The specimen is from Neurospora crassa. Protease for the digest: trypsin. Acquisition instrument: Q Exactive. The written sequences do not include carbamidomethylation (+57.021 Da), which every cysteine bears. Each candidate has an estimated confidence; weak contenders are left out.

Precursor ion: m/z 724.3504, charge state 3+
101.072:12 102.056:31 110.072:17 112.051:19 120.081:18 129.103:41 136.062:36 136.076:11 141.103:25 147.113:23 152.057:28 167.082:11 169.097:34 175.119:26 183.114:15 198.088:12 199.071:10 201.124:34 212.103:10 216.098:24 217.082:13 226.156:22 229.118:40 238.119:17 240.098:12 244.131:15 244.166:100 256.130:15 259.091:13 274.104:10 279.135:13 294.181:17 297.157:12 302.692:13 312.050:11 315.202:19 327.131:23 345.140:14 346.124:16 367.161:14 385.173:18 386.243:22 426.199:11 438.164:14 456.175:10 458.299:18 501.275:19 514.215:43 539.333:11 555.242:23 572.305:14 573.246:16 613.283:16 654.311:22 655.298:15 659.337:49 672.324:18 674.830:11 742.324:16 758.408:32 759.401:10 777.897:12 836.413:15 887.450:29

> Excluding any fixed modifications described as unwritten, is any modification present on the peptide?
No, there is none to report.

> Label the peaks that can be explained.
102.056 = Imm-E | 129.103 = y1-H2O | 147.113 = y1 | 201.124 = a2 | 226.156 = y2-H2O | 229.118 = b2 | 238.119 = PAS-H2O internal | 244.166 = y2 | 256.130 = PAS internal | 274.104 = SAD internal | 315.202 = y3 | 327.131 = ENT-H2O internal | 345.140 = ENT internal | 346.124 = SEE internal | 385.173 = PASE internal | 386.243 = y4 | 501.275 = y5 | 514.215 = PASEE internal | 555.242 = b5-H2O | 572.305 = y6 | 573.246 = b5 | 613.283 = PASEEV internal | 654.311 = b6-H2O | 655.298 = b6-NH3 | 659.337 = y7 | 672.324 = b6 | 758.408 = y8 | 887.450 = y9

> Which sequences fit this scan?
VEENTVPASEEVEVSADAAPK
Reliability: 99%

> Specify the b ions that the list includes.
b2, b5 and b6.

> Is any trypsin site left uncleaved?
No, none.

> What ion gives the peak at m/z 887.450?
The peak at m/z 887.450 is assigned to y9, which represents the last 9 residues (EVSADAAPK), charge 1+.

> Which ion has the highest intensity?
m/z 244.166 is assigned as y2, that is, the last 2 residues (PK), charge 1+.